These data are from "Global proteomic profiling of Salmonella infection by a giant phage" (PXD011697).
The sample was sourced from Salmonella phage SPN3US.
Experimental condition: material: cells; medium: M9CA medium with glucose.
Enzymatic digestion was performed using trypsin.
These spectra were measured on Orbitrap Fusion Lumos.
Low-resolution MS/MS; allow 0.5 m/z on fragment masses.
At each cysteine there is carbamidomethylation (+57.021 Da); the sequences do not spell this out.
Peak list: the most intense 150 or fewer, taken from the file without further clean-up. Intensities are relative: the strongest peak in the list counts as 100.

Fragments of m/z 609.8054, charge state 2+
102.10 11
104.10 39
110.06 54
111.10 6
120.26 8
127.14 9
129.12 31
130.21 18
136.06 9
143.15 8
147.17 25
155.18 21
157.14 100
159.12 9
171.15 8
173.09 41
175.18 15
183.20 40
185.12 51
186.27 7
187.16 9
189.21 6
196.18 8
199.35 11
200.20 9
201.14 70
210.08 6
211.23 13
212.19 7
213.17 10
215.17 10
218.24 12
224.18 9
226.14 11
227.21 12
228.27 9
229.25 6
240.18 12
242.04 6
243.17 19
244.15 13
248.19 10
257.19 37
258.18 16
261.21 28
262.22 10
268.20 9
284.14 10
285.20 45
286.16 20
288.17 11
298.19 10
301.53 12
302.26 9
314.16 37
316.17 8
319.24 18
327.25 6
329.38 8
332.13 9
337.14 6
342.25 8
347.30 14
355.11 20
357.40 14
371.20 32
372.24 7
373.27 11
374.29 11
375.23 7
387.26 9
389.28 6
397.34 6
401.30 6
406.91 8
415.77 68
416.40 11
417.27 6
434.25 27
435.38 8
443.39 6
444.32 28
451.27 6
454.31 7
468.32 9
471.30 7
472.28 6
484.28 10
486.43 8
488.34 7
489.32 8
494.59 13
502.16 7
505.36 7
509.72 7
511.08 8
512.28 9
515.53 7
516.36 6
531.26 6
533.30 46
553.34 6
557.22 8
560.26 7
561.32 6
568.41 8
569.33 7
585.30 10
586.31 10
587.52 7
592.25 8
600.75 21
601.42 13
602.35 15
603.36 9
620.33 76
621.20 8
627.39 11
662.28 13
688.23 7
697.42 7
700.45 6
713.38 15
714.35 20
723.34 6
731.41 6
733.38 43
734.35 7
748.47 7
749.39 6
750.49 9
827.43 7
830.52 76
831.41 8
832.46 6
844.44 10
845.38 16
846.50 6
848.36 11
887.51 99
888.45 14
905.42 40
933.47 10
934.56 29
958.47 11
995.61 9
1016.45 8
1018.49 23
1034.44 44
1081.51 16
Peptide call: EAMGPLSVDATK [99%]
Formula: C51H87N13O19S
Backbone bonds with an ion: 10 of 11
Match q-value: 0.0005
Residues whose order the peaks leave open: E1-A2
Annotation:
m/z 102.10: a1
m/z 104.10: immonium M
m/z 129.12: y1-H2O
m/z 147.17: y1
m/z 173.09: a2
m/z 201.14: b2
m/z 248.19: y2
m/z 314.16: b3-H2O
m/z 319.24: y3
m/z 332.13: b3
m/z 371.20: b4-H2O
m/z 372.24: b4-H2O isotope
m/z 389.28: b4
m/z 415.77: y8^2+
m/z 434.25: y4
m/z 435.38: y4 isotope
m/z 444.32: y9^2+
m/z 533.30: y5
m/z 600.75: prec-H2O^2+
m/z 602.35: y6-H2O
m/z 620.33: y6
m/z 621.20: y6 isotope
m/z 733.38: y7
m/z 734.35: y7 isotope
m/z 830.52: y8
m/z 831.41: y8 isotope
m/z 887.51: y9
m/z 888.45: y9 isotope
m/z 1018.49: y10